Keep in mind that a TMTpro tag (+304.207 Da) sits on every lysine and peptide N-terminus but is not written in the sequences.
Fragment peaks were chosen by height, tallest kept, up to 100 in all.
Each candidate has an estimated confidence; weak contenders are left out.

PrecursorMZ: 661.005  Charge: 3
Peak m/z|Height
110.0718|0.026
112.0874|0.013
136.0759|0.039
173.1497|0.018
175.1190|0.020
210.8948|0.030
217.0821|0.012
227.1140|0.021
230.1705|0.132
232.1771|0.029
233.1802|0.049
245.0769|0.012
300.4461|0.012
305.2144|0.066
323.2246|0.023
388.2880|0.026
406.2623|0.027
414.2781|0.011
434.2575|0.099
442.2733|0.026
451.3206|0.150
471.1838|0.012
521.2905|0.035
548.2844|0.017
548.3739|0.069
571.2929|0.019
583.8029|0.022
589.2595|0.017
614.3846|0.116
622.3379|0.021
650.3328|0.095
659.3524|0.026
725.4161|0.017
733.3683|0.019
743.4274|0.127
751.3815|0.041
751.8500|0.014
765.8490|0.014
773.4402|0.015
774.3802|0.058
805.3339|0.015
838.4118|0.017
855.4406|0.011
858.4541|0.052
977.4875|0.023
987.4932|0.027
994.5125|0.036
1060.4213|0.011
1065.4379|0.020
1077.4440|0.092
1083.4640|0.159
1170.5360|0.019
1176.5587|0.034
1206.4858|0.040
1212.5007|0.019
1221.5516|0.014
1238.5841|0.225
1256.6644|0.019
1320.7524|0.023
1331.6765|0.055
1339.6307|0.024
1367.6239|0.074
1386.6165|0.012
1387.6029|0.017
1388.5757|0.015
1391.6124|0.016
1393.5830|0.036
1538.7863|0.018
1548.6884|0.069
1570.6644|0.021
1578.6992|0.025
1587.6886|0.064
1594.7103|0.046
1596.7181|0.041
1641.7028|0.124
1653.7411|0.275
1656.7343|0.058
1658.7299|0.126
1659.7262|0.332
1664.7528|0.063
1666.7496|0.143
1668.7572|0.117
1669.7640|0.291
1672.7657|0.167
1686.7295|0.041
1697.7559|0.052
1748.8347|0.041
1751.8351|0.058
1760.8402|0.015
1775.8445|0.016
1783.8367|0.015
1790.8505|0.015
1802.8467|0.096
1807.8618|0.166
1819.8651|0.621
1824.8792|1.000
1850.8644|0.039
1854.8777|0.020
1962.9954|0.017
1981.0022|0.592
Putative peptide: ESETSREDEYK (high)
PTMs: only the fixed ones; Formula: C71[13C]14H135N17[15N]4O32; Share of listed intensity explained: 28%; Backbone bonds with an ion: 10 of 10; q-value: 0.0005; Species: Homo sapiens; Order taken from the database: none
Fragment assignments:
| m/z | ion |
|---|---|
| 112.0874 | imm(R-NH3) |
| 136.0759 | imm(Y) |
| 305.2144 | tag ion |
| 406.2623 | a1 |
| 434.2575 | b1 |
| 451.3206 | y1 |
| 521.2905 | b2 |
| 614.3846 | y2 |
| 622.3379 | a3 |
| 650.3328 | b3 |
| 725.4161 | y3-H2O |
| 733.3683 | b4-H2O |
| 743.4274 | y3 |
| 751.3815 | b4 |
| 765.8490 | b10++ |
| 774.3802 | y10++ |
| 838.4118 | b5 |
| 858.4541 | y4 |
| 977.4875 | b6-NH3 |
| 987.4932 | y5 |
| 994.5125 | b6 |
| 1221.5516 | b8-NH3 |
| 1238.5841 | b8 |
| 1331.6765 | y8 |
| 1339.6307 | a9 |
| 1367.6239 | b9 |
| 1981.0022 | precursor |

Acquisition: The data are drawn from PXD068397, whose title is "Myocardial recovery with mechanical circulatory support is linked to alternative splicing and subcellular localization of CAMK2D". The sample was prepared from Homo sapiens. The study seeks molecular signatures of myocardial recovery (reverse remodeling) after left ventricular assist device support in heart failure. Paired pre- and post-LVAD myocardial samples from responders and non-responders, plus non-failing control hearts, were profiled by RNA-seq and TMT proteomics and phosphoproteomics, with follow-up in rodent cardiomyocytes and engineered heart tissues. Protein cleavage by trypsin. The data come from Q Exactive HF-X. Charge deconvolution was applied to those fragments whose charge was readable.